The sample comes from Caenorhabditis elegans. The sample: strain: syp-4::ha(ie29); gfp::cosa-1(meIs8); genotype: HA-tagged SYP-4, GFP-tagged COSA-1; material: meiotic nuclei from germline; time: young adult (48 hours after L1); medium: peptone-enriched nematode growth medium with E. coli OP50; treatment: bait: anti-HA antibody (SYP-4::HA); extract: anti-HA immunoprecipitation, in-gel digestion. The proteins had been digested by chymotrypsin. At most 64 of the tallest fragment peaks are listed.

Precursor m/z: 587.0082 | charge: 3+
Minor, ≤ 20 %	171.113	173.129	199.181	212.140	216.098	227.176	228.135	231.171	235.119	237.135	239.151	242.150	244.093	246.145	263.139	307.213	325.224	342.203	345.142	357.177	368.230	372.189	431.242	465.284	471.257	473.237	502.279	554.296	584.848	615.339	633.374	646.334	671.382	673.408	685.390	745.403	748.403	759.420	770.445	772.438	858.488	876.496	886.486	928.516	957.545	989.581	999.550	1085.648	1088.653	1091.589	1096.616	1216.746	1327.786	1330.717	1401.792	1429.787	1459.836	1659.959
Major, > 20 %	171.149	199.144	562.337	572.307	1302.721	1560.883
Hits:
- VVTDQKVIKDAPPHVL (near certain)
Modified residues: none
Bond coverage: 13 of 15
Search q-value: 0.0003
Protein match: Peptidase M3A/M3B catalytic domain-containing protein (eelo-2, O62512)
Species: Caenorhabditis elegans
Measured neutral mass: 1758.003 Da
Ions assigned: a2 (171.149); y5 (562.337); b2 (199.144); y14 (1560.883); y6 (633.374); y8-H2O (858.488); y9 (989.581); y10 (1088.653); y8 (876.496); y4 (465.284); y3 (368.230); int. TDQ (345.142); int. PH (235.119); y7 (748.403); y14-NH3²⁺ (772.438); y15 (1659.959); int. PPHV (431.242); int. TDQK (473.237); b6 (671.382); b7 (770.445); int. DQ (244.093); int. DQKV (471.257); int. HV (237.135); y12-NH3 (1327.786); y11 (1216.746); int. DQK (372.189); int. DQ-CO (216.098); y13 (1459.836); y2 (231.171)